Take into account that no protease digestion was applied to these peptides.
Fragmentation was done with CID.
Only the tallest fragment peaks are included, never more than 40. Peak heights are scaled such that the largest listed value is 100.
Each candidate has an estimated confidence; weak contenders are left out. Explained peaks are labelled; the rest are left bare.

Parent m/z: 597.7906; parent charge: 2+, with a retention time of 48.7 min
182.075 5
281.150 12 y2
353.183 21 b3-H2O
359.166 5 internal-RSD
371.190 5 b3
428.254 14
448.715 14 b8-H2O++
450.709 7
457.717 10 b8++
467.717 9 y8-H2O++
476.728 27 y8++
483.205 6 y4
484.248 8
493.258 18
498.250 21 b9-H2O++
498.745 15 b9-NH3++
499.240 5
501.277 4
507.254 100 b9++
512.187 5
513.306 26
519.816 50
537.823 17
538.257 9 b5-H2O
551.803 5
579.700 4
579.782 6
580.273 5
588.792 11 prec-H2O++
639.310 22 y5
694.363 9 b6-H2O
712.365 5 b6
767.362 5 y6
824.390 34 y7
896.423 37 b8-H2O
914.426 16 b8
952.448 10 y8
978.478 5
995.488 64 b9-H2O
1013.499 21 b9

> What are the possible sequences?
ELQGQRSDVY [99%]